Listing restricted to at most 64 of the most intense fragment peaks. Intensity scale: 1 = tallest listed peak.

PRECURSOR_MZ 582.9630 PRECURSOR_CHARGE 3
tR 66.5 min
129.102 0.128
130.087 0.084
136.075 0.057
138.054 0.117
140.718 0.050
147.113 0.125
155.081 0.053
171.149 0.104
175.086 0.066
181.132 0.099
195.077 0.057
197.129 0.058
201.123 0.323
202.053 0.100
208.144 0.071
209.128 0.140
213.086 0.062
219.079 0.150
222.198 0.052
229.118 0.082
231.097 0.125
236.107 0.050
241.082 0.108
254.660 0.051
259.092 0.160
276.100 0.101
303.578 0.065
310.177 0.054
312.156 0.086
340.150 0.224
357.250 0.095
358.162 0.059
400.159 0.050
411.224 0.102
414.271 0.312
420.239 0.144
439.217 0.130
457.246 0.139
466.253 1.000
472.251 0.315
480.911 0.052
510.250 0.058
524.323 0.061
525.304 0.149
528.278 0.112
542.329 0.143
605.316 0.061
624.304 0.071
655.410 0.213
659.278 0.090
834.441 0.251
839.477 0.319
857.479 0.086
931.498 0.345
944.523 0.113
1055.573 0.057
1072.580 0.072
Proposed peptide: EEVVAM(+15.99)QSW(+15.99)LQGPLK (0.90)
Modified residues: oxidation on M6 and oxidation on W9
Formula: C77H123N19O25S
Monoisotopic mass: 1745.8658 Da
Precursor mass error: +0.8 ppm
Intensity explained: 33%
Cleavages seen: 10 of 14
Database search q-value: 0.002
Interpreted peaks:
129.102 0.128 <y1-18>
130.087 0.084 <y1-17>
136.075 0.057 <?>
138.054 0.117 <?>
140.718 0.050 <?>
147.113 0.125 <y1>
155.081 0.053 <?>
171.149 0.104 <?>
175.086 0.066 <?>
181.132 0.099 <?>
195.077 0.057 <?>
197.129 0.058 <?>
201.123 0.323 <?>
202.053 0.100 <?>
208.144 0.071 <?>
209.128 0.140 <?>
213.086 0.062 <?>
219.079 0.150 <?>
222.198 0.052 <?>
229.118 0.082 <?>
231.097 0.125 <a2>
236.107 0.050 <?>
241.082 0.108 <b2-18>
254.660 0.051 <?>
259.092 0.160 <b2>
276.100 0.101 <?>
303.578 0.065 <?>
310.177 0.054 <?>
312.156 0.086 <?>
340.150 0.224 <b3-18>
357.250 0.095 <y3>
358.162 0.059 <b3>
400.159 0.050 <?>
411.224 0.102 <?>
414.271 0.312 <y4>
420.239 0.144 <?>
439.217 0.130 <b4-18>
457.246 0.139 <?>
466.253 1.000 <?>
472.251 0.315 <?>
480.911 0.052 <?>
510.250 0.058 <b5-18>
524.323 0.061 <?>
525.304 0.149 <y5-17>
528.278 0.112 <y9-17^2>
542.329 0.143 <y5>
605.316 0.061 <?>
624.304 0.071 <?>
655.410 0.213 <y6>
659.278 0.090 <?>
834.441 0.251 <?>
839.477 0.319 <?>
857.479 0.086 <y7>
931.498 0.345 <?>
944.523 0.113 <y8>
1055.573 0.057 <?>
1072.580 0.072 <y9>

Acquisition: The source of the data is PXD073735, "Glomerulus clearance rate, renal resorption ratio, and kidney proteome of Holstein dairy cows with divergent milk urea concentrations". This one is from Bos taurus. Recorded for this sample: strain: German Holstein; material: kidney cortex and medulla; medium: total mixed ration, 15% crude protein. Digest: trypsin. The mass spectrometer was Q Exactive HF.